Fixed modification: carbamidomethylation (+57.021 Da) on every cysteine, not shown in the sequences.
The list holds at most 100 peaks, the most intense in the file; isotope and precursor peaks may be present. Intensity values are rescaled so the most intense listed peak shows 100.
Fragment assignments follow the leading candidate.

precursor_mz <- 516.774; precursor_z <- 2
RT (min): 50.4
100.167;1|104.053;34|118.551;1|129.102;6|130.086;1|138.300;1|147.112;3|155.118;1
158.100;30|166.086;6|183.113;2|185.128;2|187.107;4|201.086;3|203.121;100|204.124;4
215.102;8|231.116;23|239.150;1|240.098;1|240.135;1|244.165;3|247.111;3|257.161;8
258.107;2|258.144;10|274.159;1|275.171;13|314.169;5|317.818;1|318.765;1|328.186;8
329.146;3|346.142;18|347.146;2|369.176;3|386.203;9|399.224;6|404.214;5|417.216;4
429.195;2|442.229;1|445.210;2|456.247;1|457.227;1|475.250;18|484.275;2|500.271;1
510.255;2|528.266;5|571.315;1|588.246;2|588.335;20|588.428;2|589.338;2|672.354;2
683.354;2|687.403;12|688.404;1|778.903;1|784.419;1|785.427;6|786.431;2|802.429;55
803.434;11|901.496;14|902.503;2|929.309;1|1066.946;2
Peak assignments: 147.112 -> y1 +K | 275.171 -> y2 +Q | 404.214 -> y3 +E | 475.250 -> y4 +A | 588.335 -> y5 +L | 687.403 -> y6 +V | 802.429 -> y7 +D | 901.496 -> y8 +V | 231.116 -> b2 +MV | 346.142 -> b3 +D | 445.210 -> b4 +V | 129.102 -> y1-H2O | 130.086 -> y1-NH3 | 257.161 -> y2-H2O | 258.144 -> y2-NH3 | 386.203 -> y3-H2O | 784.419 -> y7-H2O | 203.121 -> a2 | 417.216 -> a4 | 185.128 -> internal LA | 187.107 -> internal VD-CO | 201.086 -> internal AE | 215.102 -> internal VD | 240.098 -> internal EQ-H2O | 258.107 -> internal EQ | 314.169 -> internal VDV | 328.186 -> internal DVL | 329.146 -> internal AEQ | 399.224 -> internal DVLA | 442.229 -> internal LAEQ | 104.053 -> imm(M) | 204.124 -> a2 isotope | 347.146 -> b3 isotope | 589.338 -> y5 isotope | 688.404 -> y6 isotope | 803.434 -> y7 isotope | 902.503 -> y8 isotope
Best candidate: MVDVLAEQK
Est. probability: 99%
Close rivals: -
Modifications: none
Theoretical neutral mass: 1031.5321 Da
Matched intensity: 82%
Backbone bonds with an ion: 8 of 8
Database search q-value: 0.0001
Stretches of unproven order: none

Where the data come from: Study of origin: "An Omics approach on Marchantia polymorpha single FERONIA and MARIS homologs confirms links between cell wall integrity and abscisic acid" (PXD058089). The sample analysed here came from Marchantia polymorpha. Experimental condition: run type: fraction series; material: thallus with rhizoids; pooled conditions: Tak-1, Tak-2, Mpfer-1, Mpmri-1; extract: strong cation exchange fractionation; fraction: SCX fraction 5. The peptides result from digestion with trypsin. Acquisition details: instrument Q Exactive Plus, fragmentation HCD.